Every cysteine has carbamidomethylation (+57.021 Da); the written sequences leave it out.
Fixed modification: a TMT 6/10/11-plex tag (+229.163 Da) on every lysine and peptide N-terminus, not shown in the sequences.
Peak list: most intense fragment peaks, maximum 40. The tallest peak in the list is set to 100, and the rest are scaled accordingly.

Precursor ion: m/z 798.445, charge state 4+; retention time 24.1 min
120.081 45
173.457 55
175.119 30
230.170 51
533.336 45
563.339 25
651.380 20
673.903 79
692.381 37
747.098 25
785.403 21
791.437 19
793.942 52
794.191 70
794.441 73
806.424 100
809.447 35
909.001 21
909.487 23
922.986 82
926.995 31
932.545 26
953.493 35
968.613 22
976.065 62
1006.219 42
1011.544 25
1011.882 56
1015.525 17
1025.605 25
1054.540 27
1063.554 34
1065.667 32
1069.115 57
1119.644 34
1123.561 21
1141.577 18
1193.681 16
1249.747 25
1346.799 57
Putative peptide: YGIENFTSVSCKPPSPPPKIER (very strong, 99%)
Modifications: only the fixed ones
Chemical formula: C136[13C]12H235N32[15N]3O40S
Explained intensity: 77%
Cleavages seen: 13 of 21
Organism: Homo sapiens
Measured neutral mass: 3189.751 Da
Assigned peaks: 806.424 [b5]; 922.986 [b12^2+]; 673.903 [y10^2+]; 794.441 [precursor-NH3^4+ iso1]; 794.191 [precursor-NH3^4+]; 976.065 [y13^2+]; 1346.799 [y10]; 1069.115 [y15^2+]; 793.942 [precursor-H2O^4+]; 230.170 [cleaved tag]; 120.081 [Imm-F]; 533.336 [y7^2+]; 1006.219 [b21^3+]; 692.381 [b4]; 953.493 [b6]; 1063.554 [b15^2+]; 1119.644 [y16^2+]; 1065.667 [y7]; 175.119 [y1]; 1054.540 [b7]; 932.545 [y12^2+]; 1249.747 [y9]; 563.339 [b3]; 1025.605 [y14^2+]; 968.613 [y6]; 1123.561 [b8-H2O]; 1141.577 [b8]

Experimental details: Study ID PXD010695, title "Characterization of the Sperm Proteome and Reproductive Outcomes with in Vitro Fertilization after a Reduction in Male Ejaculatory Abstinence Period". Sample origin: Homo sapiens. The sample: material: sperm from semen; clinical group: normal. Proteins were proteolysed with trypsin. Data were collected with HCD fragmentation on Orbitrap Fusion.